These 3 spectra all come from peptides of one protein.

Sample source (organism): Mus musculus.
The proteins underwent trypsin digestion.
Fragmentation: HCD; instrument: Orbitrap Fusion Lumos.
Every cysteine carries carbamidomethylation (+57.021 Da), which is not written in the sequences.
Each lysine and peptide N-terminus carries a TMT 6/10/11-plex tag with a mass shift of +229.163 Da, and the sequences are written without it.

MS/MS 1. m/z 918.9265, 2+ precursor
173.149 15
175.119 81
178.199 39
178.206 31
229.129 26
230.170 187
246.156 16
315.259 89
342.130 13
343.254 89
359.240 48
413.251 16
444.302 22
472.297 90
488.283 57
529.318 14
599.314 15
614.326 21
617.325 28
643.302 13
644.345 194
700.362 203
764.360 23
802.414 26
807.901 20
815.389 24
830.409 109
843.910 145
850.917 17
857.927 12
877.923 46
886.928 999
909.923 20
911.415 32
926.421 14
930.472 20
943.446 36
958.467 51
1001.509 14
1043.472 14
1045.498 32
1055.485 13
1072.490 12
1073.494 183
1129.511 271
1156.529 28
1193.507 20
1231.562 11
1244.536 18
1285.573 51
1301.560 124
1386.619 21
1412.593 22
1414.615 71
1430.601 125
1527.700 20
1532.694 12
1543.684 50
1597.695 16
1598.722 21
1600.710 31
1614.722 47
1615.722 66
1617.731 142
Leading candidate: IEGDGEQDM[+15.9949]EEIAR
How sure: 0.99
Fragment ions:
  886.928 parent-CH4SO^2+
  1129.511 y10-CH4SO
  700.362 y6-CH4SO
  644.345 b4
  230.170 cleaved tag
  1073.494 b8
  1430.601 y13-CH4SO
  1301.560 y12-CH4SO
  830.409 b6
  472.297 b2
  343.254 b1
  315.259 a1
  175.119 y1
  1414.615 b11-CH4SO
  488.283 y4
  1285.573 b10-CH4SO
  958.467 b7
  359.240 y3
  943.446 y8-CH4SO
  1045.498 a8
  617.325 y5
  1156.529 b9-CH4SO
  229.129 y2-NH3
  802.414 a6
  815.389 y7-CH4SO
  764.360 y6
  444.302 a2
  930.472 a7
  1193.507 y10
  1527.700 b12-CH4SO
  909.923 parent-H2O^2+
  1244.536 y11-CH4SO
  246.156 y2
  599.314 y5-H2O
  529.318 b3
  1055.485 b8-H2O
  1072.490 y9-CH4SO

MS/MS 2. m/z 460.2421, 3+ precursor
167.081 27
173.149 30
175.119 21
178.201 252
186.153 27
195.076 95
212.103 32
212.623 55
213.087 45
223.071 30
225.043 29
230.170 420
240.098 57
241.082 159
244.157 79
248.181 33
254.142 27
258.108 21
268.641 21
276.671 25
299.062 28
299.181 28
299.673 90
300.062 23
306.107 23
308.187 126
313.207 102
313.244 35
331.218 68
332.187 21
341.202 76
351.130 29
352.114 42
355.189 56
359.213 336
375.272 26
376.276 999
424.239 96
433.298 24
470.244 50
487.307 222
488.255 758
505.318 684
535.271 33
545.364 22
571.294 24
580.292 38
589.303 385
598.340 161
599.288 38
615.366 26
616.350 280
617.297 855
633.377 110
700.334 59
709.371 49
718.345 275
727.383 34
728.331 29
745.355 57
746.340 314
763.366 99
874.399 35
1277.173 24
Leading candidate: EEEEQEK
How sure: 0.99
Fragment ions:
  376.276 y1
  617.297 b3
  488.255 b2
  505.318 y2
  230.170 cleaved tag
  589.303 a3
  359.213 b1
  746.340 b4
  616.350 y3-NH3
  718.345 a4
  487.307 y2-H2O
  308.187 y3-H2O^2+
  633.377 y3
  244.157 y2-H2O^2+
  331.218 a1
  240.098 internal EQ-H2O
  470.244 b2-H2O
  599.288 b3-H2O
  874.399 b5
  728.331 b4-H2O
  615.366 y3-H2O
  258.108 internal EQ

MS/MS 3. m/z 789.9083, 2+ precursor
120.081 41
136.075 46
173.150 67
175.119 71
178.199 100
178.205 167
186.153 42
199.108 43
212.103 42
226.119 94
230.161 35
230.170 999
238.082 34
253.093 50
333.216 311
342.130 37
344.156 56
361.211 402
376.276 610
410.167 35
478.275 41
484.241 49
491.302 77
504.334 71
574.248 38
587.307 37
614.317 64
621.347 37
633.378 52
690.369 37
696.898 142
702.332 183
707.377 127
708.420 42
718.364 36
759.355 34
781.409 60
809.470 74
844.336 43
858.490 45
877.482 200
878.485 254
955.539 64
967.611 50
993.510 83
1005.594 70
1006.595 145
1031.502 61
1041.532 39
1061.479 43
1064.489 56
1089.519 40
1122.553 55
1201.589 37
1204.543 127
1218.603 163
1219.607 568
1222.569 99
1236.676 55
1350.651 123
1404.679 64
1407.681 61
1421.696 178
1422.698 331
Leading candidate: MPEDGLSEDK
How sure: 0.99
Fragment ions:
  230.170 cleaved tag
  376.276 y1
  361.211 b1
  333.216 a1
  877.482 y6
  702.332 b4
  1218.603 y9
  707.377 y4
  491.302 y2
  1201.589 y9-NH3
  587.307 b3
  342.130 internal PED
  759.355 b5

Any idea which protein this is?
Caldesmon 1 (Cald1, E9QA15).

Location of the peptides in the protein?
EEEEQEK (189-195), IEGDGEQDMEEIAR (238-251), MPEDGLSEDK (598-607).

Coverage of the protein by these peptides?
In residues: 31 of 768, or 4%.